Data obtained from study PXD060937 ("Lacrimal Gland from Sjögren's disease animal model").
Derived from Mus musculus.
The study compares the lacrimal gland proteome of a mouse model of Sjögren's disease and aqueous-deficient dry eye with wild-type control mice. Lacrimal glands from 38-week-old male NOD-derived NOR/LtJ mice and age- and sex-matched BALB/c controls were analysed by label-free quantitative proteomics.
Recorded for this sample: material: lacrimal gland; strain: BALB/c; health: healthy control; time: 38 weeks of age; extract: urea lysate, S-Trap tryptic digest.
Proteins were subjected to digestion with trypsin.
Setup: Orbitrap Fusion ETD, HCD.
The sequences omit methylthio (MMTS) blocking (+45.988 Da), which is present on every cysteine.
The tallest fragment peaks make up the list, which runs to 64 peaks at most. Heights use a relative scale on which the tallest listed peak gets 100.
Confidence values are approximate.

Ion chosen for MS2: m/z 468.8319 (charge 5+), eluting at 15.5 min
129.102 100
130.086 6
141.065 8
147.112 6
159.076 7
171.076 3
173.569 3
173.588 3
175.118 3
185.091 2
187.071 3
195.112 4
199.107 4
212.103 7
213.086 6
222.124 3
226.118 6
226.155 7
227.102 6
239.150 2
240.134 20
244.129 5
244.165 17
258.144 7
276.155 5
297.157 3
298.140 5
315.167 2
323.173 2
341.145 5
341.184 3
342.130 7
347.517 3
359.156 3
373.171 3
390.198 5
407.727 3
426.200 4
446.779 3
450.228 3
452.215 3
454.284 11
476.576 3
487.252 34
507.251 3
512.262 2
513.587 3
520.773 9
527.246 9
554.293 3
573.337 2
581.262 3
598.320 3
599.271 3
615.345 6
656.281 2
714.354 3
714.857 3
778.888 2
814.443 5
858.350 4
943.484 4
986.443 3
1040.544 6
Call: GEKPDEKESGDKPEAQKPNEK
Estimated confidence: 0.99
PTMs: none
Formula: C97H158N28O39
Calculated mass: 2339.1241 Da
Matched intensity: 66%
Backbone bonds with an ion: 14 of 20
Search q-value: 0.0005
Organism: Mus musculus
Observed mass: 2339.123 Da
Peptide ends: one end was not made by the enzyme
Order taken from the database: G1-E2, P4-D5, S9-K12, A15-Q16
Fragment assignments: y1 = 147.112, y2 = 276.155, y3 = 390.198, y4 = 487.252, y4²⁺ = 244.129, y5 = 615.345, y7 = 814.443, y7²⁺ = 407.727, y8 = 943.484, y9 = 1040.544, y9²⁺ = 520.773, y9³⁺ = 347.517, y13²⁺ = 714.354, y13³⁺ = 476.576, y14²⁺ = 778.888, b2 = 187.071, b3 = 315.167, b5 = 527.246, b6 = 656.281, y1-H2O = 129.102, y1-NH3 = 130.086, y2-H2O = 258.144, y3-NH3 = 373.171, y5-NH3 = 598.320, y9-NH3²⁺ = 512.262, b3-H2O = 297.157, b3-NH3 = 298.140, a2 = 159.076, PNE internal = 341.145, KPD internal = 341.184, PDE internal = 342.130, PEAQ internal = 426.200, PEAQK internal = 554.293, PDEKE internal = 599.271, y13²⁺+i = 714.857